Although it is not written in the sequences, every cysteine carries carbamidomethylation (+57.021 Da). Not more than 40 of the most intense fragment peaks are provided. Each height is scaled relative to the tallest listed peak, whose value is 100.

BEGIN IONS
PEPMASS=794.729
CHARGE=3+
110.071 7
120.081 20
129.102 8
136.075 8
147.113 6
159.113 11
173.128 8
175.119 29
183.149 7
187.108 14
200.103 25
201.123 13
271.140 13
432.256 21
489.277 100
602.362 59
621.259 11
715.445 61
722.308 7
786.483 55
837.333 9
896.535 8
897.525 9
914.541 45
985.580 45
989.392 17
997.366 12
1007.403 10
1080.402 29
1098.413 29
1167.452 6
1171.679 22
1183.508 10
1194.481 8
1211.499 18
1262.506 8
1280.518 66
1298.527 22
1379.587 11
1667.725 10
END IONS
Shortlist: {"DGPDVHTDCTISVAQALLGGTVR": "very high"}
Elemental formula: C99H164N30O36S
Matched intensity: 88%
Bonds covered: 15 of 22
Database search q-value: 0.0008
Precursor neutral mass: 2381.165 Da
What each peak is: 489.277 (y5) | 1280.518 (b12-H2O) | 715.445 (y7) | 602.362 (y6) | 786.483 (y8) | 985.580 (y10) | 914.541 (y9) | 175.119 (y1) | 1098.413 (b10) | 1080.402 (b10-H2O) | 200.103 (internal-AQ) | 1171.679 (y12) | 1298.527 (b12) | 432.256 (y4) | 1211.499 (b11) | 187.108 (internal-SV) | 201.123 (internal-IS) | 271.140 (internal-AQA) | 997.366 (b9) | 1379.587 (b13-H2O) | 159.113 (internal-SV-CO) | 621.259 (b6) | 1667.725 (b16) | 1183.508 (a11) | 837.333 (b8) | 173.128 (internal-IS-CO) | 896.535 (y9-H2O) | 722.308 (b7) | 110.071 (Imm-H)

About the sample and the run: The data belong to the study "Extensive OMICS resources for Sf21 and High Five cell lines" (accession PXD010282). Organisms in this study: Spodoptera frugiperda and Trichoplusia ni. Conditions of this sample: strain: Sf21; material: cells; extract: tryptic peptides, high pH reversed-phase prefractionated; method: MaxQuant Andromeda peak list, HCD FTMS. Proteolysis was carried out with trypsin. Peaks come from MaxQuant's processed lists, in which most multiply charged fragments are given as 1+.